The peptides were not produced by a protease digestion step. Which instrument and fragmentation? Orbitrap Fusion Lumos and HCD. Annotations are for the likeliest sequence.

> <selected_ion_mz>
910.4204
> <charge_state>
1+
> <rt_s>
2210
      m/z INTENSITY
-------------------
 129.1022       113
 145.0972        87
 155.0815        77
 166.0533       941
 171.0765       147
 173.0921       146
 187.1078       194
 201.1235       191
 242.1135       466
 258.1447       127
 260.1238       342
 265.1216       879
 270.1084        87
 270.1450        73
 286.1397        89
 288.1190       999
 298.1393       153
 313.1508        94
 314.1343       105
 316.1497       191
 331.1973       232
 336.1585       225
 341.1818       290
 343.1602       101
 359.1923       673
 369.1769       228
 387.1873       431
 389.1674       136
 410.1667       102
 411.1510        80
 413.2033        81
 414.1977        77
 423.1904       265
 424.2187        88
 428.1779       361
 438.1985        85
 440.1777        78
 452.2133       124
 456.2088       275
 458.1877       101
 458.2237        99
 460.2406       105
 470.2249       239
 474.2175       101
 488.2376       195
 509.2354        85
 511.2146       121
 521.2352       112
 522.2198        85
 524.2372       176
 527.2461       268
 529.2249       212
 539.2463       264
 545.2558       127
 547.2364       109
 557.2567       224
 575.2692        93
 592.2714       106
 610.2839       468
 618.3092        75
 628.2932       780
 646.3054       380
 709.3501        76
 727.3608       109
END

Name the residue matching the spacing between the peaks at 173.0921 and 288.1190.
Measured gap 115.0269 versus residue mass 115.0269: a match to aspartate (D).

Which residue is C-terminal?
M, methionine.

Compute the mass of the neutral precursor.
909.413 Da [(m/z − 1.00728) × 1].

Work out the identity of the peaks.
a2: 145.0972
y1: 166.0533
b2: 173.0921
y2-CH4SO: 201.1235
int(SAV): 258.1447
a3: 260.1238
y2: 265.1216
int(ADV): 286.1397
b3: 288.1190
int(DVT-H2O): 298.1393
int(DVT): 316.1497
y3: 336.1585
a4: 359.1923
b4-H2O: 369.1769
b4: 387.1873
y4: 423.1904
a5: 460.2406
b5-H2O: 470.2249
b5: 488.2376
y5: 524.2372
b6-H2O: 557.2567
b6: 575.2692
a7: 618.3092
b7-H2O: 628.2932
b7: 646.3054
b8-H2O: 727.3608

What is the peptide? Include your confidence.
{"TADVTSAVM(ox)": 0.99}

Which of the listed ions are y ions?
y1, y2, y3, y4 and y5.